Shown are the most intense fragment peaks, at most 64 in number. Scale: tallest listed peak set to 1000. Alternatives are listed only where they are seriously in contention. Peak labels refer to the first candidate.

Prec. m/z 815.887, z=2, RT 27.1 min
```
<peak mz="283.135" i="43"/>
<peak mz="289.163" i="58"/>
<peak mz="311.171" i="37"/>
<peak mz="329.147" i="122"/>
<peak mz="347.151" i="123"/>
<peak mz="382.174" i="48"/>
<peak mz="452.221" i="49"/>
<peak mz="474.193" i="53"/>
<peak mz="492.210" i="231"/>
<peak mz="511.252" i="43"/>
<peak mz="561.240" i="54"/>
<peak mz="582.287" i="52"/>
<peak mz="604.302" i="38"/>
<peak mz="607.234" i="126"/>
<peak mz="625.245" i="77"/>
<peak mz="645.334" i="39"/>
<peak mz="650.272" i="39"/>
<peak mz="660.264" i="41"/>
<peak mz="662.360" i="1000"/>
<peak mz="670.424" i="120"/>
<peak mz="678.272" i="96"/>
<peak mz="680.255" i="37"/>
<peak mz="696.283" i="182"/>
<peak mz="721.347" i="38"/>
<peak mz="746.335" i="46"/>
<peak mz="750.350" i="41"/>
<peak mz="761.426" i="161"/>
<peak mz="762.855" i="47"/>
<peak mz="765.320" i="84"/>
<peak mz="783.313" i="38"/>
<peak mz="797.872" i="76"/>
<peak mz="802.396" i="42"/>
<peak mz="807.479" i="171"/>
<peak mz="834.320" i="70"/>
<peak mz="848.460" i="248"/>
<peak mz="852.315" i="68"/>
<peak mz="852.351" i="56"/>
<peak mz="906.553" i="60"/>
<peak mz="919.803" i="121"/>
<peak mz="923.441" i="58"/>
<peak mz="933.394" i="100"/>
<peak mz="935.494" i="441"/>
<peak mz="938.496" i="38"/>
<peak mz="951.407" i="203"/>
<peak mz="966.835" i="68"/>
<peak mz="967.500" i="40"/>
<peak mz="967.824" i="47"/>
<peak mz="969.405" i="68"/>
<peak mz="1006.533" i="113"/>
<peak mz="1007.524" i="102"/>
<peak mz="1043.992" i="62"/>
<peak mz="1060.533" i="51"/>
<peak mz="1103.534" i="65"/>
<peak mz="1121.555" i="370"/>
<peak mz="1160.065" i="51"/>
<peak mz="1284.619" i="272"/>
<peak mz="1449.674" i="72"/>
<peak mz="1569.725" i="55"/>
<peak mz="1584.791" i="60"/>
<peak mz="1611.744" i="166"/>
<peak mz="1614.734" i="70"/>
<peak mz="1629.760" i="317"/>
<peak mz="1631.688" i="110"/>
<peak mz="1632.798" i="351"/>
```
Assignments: 289.163 = y2 +NR, 452.221 = y3 +Y, 662.360 = y5 +PL, 761.426 = y6 +V, 848.460 = y7 +S, 935.494 = y8 +S, 1006.533 = y9 +A, 1121.555 = y10 +D, 1284.619 = y11 +Y, 347.151 = b4, 625.245 = b6 +YD, 696.283 = b7 +A, 783.313 = b8 +S, 969.405 = b10 +SV, 645.334 = y5-NH3, 1103.534 = y10-H2O, 329.147 = b4-H2O, 492.210 = b5-H2O, 607.234 = b6-H2O, 678.272 = b7-H2O, 951.407 = b10-H2O
Likeliest peptide: SGTTYDASSVPLYNR
Confidence in the match: very high
Lower-ranked matches: -
Mods: none | Formula: C70H107N19O26 | Backbone bonds with an ion: 9 of 14 | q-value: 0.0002 | Measured neutral mass: 1629.759 Da

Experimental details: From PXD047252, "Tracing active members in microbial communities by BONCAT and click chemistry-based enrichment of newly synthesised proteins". The study's record names Saccharomyces cerevisiae and Escherichia coli str. K-12 substr. W3110. Conditions of this sample: extract: newly synthesised protein eluate (amino acid-blocked streptavidin beads). The sample was digested using trypsin. Measured on Bruker Daltonics timsTOF series.